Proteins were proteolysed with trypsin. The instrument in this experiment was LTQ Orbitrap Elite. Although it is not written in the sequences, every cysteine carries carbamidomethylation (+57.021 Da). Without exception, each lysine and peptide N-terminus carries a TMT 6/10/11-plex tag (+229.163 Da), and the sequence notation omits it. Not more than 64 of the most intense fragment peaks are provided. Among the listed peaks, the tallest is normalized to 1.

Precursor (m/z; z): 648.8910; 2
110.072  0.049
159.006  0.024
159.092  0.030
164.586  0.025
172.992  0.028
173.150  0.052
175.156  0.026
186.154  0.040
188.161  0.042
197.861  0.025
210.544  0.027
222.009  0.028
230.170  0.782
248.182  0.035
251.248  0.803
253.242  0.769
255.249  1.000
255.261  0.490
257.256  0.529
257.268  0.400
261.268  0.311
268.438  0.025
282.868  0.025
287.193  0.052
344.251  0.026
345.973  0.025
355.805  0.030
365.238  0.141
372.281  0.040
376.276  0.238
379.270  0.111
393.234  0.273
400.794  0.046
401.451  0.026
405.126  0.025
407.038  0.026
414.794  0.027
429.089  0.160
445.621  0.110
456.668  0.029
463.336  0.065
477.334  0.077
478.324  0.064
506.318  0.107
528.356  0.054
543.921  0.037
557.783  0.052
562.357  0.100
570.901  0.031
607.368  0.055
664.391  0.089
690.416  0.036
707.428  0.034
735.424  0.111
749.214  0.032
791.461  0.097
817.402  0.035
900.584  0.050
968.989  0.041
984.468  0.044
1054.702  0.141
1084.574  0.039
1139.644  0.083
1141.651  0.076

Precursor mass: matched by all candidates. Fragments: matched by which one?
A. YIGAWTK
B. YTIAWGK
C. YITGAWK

C fits best. Per candidate, the matched b and y ions number 4 for A, 4 for B and 9 for C.

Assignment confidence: almost certain, 98%
Interpreted peaks: 230.170 = tag ion | 393.234 = b1 | 376.276 = y1 | 365.238 = a1 | 735.424 = b5 | 506.318 = b2 | 562.357 = y2 | 791.461 = y5 | 664.391 = b4 | 478.324 = a2 | 607.368 = b3 | 690.416 = y4 | 707.428 = a5 | 159.092 = Imm-W